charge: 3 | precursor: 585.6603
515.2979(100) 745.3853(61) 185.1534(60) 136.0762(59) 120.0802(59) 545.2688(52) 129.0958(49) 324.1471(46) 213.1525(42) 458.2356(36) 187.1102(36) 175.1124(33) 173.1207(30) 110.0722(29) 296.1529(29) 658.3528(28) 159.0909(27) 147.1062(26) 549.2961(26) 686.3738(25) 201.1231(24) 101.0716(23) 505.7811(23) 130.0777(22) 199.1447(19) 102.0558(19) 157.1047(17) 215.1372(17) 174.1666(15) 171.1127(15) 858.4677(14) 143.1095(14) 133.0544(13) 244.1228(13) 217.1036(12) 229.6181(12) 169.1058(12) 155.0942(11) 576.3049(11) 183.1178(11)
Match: IVLTQSPGTLSLSPGER
Probability: 90%
PTMs: none
Chemical formula: C76H131N21O26
Calculated mass: 1753.9574 Da
Error: +0.9 ppm
Intensity explained: 20%
Bonds covered: 5 of 16
Taxon: Homo sapiens
Observed mass: 1753.959 Da
Fragment annotation:
515.2979(100)(?) 745.3853(61)(y7) 185.1534(60)(?) 136.0762(59)(?) 120.0802(59)(?) 545.2688(52)(y5) 129.0958(49)(?) 324.1471(46)(?) 213.1525(42)(?) 458.2356(36)(y4) 187.1102(36)(?) 175.1124(33)(?) 173.1207(30)(?) 110.0722(29)(?) 296.1529(29)(?) 658.3528(28)(y6) 159.0909(27)(?) 147.1062(26)(?) 549.2961(26)(?) 686.3738(25)(?) 201.1231(24)(?) 101.0716(23)(Imm-Q) 505.7811(23)(?) 130.0777(22)(?) 199.1447(19)(?) 102.0558(19)(Imm-E) 157.1047(17)(?) 215.1372(17)(?) 174.1666(15)(?) 171.1127(15)(?) 858.4677(14)(y8) 143.1095(14)(?) 133.0544(13)(?) 244.1228(13)(?) 217.1036(12)(?) 229.6181(12)(?) 169.1058(12)(?) 155.0942(11)(?) 576.3049(11)(?) 183.1178(11)(?)

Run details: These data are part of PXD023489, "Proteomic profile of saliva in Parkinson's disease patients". Sample: Homo sapiens. Experimental condition: material: saliva. Proteolytic enzyme: trypsin. These spectra were measured on Q Exactive.